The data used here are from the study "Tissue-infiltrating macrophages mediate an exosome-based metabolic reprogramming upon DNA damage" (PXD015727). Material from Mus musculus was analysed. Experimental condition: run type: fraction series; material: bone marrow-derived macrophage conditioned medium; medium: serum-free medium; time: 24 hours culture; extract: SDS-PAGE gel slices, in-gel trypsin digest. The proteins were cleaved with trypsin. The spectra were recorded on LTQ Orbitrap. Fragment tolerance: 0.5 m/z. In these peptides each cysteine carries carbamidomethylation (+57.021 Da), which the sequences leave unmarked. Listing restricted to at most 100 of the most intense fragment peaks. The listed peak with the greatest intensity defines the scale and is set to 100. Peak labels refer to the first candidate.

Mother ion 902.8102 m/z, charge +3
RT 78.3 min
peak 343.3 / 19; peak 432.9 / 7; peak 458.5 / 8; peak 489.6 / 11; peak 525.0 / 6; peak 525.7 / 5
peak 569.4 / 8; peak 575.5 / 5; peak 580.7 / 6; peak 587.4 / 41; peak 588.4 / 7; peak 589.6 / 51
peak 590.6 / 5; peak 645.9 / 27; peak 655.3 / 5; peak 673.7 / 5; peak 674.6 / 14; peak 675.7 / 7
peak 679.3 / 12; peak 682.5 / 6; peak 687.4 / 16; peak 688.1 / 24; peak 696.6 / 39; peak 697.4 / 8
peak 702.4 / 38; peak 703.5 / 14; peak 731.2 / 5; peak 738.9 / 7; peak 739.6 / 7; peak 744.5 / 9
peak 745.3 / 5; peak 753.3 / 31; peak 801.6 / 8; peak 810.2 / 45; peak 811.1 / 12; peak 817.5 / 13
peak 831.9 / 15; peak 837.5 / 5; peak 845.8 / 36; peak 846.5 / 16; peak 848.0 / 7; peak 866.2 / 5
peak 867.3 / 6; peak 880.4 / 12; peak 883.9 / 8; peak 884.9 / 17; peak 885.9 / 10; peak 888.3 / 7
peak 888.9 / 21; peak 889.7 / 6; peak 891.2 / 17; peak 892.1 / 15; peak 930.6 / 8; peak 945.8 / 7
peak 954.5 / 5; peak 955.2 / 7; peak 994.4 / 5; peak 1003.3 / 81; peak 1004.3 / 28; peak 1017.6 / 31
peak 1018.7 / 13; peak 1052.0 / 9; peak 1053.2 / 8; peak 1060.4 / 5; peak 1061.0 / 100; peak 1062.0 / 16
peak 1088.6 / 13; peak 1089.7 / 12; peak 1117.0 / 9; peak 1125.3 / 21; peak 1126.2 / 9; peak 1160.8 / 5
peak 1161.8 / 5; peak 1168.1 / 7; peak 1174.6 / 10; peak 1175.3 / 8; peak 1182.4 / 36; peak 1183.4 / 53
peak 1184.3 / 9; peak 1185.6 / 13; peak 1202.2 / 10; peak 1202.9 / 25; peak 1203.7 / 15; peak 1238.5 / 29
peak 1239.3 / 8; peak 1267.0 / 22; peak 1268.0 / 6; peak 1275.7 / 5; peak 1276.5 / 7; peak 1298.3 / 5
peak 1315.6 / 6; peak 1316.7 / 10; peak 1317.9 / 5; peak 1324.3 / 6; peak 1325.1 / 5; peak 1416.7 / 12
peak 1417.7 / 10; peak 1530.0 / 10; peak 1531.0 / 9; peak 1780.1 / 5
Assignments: y11++ 589.6 | y23++ 1202.2 | y25+++ +MD 883.9 | b17++ 888.3 | b20+++ +TND 702.4 | b22++ +GA 1117.0 | y14-NH3+ 1416.7 | b7-H2O+ or y22-H2O+++ 753.3 | y14-NH3+ isotope 1417.7
Call: GMDKILLSSGRDAALM(ox)VTNDGATILK (tentative, 60%); else GM(ox)DKILLSSGRDAALMVTNDGATILK (doubtful, 25%)